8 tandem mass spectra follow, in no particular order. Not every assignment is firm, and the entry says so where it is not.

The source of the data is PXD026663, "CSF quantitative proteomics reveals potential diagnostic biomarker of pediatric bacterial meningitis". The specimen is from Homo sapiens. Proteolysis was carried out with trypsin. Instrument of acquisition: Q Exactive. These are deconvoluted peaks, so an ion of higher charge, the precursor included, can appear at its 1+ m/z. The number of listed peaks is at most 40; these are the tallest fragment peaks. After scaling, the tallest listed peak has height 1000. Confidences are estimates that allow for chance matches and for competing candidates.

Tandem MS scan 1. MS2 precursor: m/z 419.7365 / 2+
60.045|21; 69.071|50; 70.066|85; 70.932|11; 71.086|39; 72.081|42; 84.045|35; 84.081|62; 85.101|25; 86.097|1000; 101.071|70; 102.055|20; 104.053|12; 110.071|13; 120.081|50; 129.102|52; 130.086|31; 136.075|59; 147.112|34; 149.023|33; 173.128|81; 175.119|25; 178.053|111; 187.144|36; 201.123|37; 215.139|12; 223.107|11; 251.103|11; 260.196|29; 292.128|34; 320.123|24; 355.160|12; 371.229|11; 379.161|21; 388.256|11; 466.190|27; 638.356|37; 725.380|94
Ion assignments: Imm-S (60.045), Imm-Q-NH3 (84.045), Imm-K-NH3 (84.081), Imm-L/I (86.097), Imm-Q (101.071), y1-H2O (129.102), y1-NH3 (130.086), Imm-Y (136.075), y1 (147.112), a2 (173.128), b2 (201.123), internal SY-CO (223.107), internal SY (251.103), y2 (260.196), internal YQ (292.128), y3-NH3 (371.229), internal SYQ (379.161), y3 (388.256), internal SSYQ (466.190), y5 (638.356), y6 (725.380)
Top candidate: ISSYQLK 85%; something unlisted 15%
Error: -1.4 ppm | Cleavages seen: 5 of 6 | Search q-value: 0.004

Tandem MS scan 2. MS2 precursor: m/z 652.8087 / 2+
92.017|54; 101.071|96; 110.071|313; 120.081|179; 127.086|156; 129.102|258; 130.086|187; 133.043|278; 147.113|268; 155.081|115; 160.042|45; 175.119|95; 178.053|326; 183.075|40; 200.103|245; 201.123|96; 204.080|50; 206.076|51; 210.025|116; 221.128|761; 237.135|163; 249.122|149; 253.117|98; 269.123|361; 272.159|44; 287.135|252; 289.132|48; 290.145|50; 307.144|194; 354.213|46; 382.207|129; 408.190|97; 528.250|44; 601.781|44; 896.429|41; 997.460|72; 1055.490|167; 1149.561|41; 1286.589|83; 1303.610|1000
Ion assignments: Imm-Q (101.071), Imm-F (120.081), y1-H2O (129.102), y1-NH3 (130.086), Imm-C(cam) (133.043), y1 (147.113), a2 (221.128), b2 (249.122), y2-H2O (289.132), y2 (307.144), y3 (408.190), y8++ (528.250), y9++ (601.781), b7 (896.429), b8 (997.460), y8 (1055.490), precursor (1303.610)
Top candidate: TFTDRFQTC[Carbamidomethyl]K with an M+1 precursor 99%
Cleavages seen: 5 of 9 | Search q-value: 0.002

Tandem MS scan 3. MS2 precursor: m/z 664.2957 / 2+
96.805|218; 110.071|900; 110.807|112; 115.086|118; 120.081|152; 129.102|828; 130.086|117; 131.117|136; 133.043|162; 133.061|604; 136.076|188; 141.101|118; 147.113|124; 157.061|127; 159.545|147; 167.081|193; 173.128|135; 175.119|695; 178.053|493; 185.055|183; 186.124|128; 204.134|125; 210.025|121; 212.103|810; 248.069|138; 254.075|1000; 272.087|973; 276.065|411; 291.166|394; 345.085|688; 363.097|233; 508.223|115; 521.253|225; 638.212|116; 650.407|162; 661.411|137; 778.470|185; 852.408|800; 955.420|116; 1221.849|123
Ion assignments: y1-H2O (129.102), y1-NH3 (130.086), Imm-C(cam) (133.043), Imm-Y (136.076), y1 (147.113), a2 (248.069), b2 (276.065), b3-H2O (345.085), b3 (363.097), y4 (521.253), y7 (852.408)
Top candidate: DC[Carbamidomethyl]SLPYATE[Carbamidomethyl]SK 25%; DC[Carbamidomethyl]SLPYATESK[Carbamidomethyl] 15%; something unlisted 60%

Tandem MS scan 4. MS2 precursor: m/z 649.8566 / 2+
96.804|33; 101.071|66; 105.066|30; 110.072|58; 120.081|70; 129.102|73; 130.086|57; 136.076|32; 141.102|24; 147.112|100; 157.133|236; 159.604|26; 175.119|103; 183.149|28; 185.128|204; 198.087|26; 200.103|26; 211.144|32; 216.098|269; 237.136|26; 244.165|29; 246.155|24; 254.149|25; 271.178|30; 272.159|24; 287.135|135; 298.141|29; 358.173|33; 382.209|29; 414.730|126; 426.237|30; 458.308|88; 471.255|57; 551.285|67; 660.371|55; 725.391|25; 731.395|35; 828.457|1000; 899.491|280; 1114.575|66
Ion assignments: Imm-Q (101.071), a2 (157.133), y1 (175.119), b2 (185.128), internal SQ-H2O (198.087), internal QA (200.103), internal SQ (216.098), a3 (244.165), y2 (246.155), b3-H2O (254.149), b3 (272.159), internal SQA (287.135), b4-H2O (382.209), y8++ (414.730), y4 (458.308), b5 (471.255), b6-NH3 (551.285), y6 (660.371), y7 (731.395), y8 (828.457), y9 (899.491), y11 (1114.575)
Top candidate: ALSQAPASDVLAR 99%
Error: -0.3 ppm | Cleavages seen: 9 of 12 | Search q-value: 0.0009

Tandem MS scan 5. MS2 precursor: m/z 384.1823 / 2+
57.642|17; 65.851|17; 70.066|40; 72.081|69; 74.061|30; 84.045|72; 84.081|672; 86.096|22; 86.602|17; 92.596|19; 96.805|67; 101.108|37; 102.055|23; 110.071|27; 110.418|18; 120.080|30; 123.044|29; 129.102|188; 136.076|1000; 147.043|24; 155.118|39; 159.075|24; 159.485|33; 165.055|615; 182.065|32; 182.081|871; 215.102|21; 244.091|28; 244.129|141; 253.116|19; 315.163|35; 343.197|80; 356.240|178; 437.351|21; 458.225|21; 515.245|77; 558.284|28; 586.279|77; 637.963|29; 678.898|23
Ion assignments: Imm-V (72.081), Imm-K-NH3 (84.081), a1 (101.108), Imm-Y (136.076), y1 (182.081), internal DV (215.102), internal DGA (244.091), b2 (244.129), y2 (253.116), b3 (343.197), b4 (458.225), b5 (515.245), a6 (558.284), b6 (586.279)
Top candidate: KDVDGAY 95%
Error: +0.4 ppm | Cleavages seen: 5 of 6 | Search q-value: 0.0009

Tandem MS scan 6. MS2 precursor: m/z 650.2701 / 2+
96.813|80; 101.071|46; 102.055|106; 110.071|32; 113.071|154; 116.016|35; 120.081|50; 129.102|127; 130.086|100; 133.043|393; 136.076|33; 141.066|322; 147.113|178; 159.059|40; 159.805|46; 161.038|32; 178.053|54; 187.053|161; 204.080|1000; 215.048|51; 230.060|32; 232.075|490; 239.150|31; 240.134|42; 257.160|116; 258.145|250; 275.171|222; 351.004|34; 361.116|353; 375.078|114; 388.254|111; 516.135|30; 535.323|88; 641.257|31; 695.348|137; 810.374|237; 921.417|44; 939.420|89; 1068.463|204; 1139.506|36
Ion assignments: Imm-Q (101.071), Imm-E (102.055), Imm-F (120.081), y1-H2O (129.102), y1-NH3 (130.086), a1 (133.043), y1 (147.113), a2 (204.080), b2 (232.075), y2-H2O (257.160), y2-NH3 (258.145), y2 (275.171), b3 (361.116), y3 (388.254), y4 (535.323), precursor-H2O++ (641.257), y5 (695.348), y6 (810.374), y7-H2O (921.417), y7 (939.420), y8 (1068.463), y9 (1139.506)
Top candidate: C[Carbamidomethyl]AEEN[Deamidated]C[Carbamidomethyl]FIQK 99%
Error: -1.1 ppm | Cleavages seen: 9 of 9 | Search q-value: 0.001

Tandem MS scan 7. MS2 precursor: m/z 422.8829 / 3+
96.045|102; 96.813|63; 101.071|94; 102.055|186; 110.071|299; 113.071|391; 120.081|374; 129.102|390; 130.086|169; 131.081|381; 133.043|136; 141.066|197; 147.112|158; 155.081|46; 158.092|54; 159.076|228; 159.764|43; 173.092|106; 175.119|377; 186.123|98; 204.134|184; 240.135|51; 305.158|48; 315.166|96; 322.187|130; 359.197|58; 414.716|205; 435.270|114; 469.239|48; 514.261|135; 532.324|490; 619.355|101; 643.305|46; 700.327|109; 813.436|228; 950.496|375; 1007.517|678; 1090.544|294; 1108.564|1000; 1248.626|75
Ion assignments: Imm-H (110.071), Imm-F (120.081), a2 (131.081), b2-H2O (141.066), y1-NH3 (158.092), b2 (159.076), y1 (175.119), y2-NH3 (305.158), y2 (322.187), y3 (435.270), y4 (532.324), y5 (619.355), y6 (813.436), y7 (950.496), y8 (1007.517), y9-H2O (1090.544), y9 (1108.564)
Top candidate: GTTGHH[Carbamidomethyl]SPLFR 75%; something unlisted 25%

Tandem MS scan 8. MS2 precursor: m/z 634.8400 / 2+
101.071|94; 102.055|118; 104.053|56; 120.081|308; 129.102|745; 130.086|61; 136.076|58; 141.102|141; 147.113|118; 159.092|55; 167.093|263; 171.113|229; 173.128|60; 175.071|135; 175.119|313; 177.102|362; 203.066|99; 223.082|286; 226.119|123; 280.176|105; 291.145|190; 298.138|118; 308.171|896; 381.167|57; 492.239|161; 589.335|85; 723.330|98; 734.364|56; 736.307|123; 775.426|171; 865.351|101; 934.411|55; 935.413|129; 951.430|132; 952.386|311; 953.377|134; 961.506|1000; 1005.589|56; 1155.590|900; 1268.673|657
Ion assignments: Imm-E (102.055), Imm-W (159.092), y1 (175.119), a2 (280.176), b2 (308.171), y7 (775.426), y8 (961.506), y9 (1155.590), precursor (1268.673)
Top candidate: IH[Carbamidomethyl]WESASLLR 35%; [Carbamidomethyl]-IHWESASLLR 5%; something unlisted 60%